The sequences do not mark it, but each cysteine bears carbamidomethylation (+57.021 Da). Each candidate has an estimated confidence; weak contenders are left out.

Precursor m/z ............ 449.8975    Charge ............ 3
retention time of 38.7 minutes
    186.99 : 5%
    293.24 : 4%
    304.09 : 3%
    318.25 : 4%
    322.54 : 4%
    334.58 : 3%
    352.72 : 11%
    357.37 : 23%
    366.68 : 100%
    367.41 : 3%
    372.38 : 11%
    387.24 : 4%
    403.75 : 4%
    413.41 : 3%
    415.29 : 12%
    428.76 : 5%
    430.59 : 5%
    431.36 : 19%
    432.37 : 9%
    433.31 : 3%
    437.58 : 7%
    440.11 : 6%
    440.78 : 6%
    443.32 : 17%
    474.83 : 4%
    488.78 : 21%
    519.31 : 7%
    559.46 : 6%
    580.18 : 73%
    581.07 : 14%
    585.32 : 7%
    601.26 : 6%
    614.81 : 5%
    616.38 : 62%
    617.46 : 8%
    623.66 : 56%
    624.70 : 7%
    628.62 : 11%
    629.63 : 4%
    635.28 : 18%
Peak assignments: y3 +PQK = 372.38; y4 +F = 519.31; y5 +P = 616.38; y6(2+) +P = 357.37; b5 = 635.28; b5(2+) = 318.25; b6(2+) +P = 366.68; b7(2+) +P = 415.29; y5 iso1 = 617.46
Candidate peptides:
  M[+15.9949]PKDFPPFPQK, 0.99
Mods: oxidation on M1; Chemical formula: C64H94N14O16S; Monoisotopic mass: 1346.6693 Da; Precursor error: +1.0 ppm; Matched intensity: 42%; Bonds covered: 4 of 10; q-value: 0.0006; Neutral mass: 1346.671 Da; Stretches of unproven order: M1-F5, P9-K11

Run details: The sample was digested using trypsin. Mass spectrometer: LTQ Orbitrap. Fragmentation method: CID. Fragment tolerance: 0.5 m/z.